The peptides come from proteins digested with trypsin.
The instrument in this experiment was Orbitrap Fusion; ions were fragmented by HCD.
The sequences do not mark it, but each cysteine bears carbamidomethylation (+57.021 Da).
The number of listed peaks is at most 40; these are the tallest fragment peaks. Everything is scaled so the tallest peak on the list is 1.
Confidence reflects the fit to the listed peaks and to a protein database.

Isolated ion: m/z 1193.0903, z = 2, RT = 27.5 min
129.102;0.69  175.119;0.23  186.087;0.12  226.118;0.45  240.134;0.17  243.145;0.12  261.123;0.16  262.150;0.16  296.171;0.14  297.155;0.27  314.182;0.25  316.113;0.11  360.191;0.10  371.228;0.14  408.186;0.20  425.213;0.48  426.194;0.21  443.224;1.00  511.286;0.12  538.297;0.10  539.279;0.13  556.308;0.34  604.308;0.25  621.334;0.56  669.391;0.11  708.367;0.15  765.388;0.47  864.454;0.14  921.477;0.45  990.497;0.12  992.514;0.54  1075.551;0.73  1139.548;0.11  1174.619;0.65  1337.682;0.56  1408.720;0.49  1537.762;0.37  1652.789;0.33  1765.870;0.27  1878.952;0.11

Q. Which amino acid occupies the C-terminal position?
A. Arginine, written R.

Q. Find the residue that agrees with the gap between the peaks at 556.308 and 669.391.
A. Here the gap is 113.083, a match for leucine or isoleucine (L/I) with its residue mass of 113.084.

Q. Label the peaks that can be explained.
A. 175.12 (y1 +R), 262.15 (y2 +S), 621.33 (y5 +PYV), 708.37 (y6 +S), 765.39 (y7 +G), 864.45 (y8 +V), 921.48 (y9 +G), 992.51 (y10 +A), 1139.55 (y11 +M(ox)), 186.09 (b2 +AN), 314.18 (b3 +K), 443.22 (b4 +E), 556.31 (b5 +I), 669.39 (b6 +L), 604.31 (y5-NH3), 1075.55 (y11-CH4SO), 1174.62 (y12-CH4SO), 1337.68 (y13-CH4SO), 1408.72 (y14-CH4SO), 1537.76 (y15-CH4SO), 1652.79 (y16-CH4SO), 1765.87 (y17-CH4SO), 1878.95 (y18-CH4SO), 296.17 (b3-H2O), 297.16 (b3-NH3), 425.21 (b4-H2O), 426.19 (b4-NH3), 538.30 (b5-H2O), 539.28 (b5-NH3), 243.15 (internal NK), 261.12 (internal PY), 316.11 (internal DEA), 360.19 (internal PYV), 371.23 (internal KEI)

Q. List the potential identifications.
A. ANKEILDEAYVM(ox)AGVGSPYVSR (99%)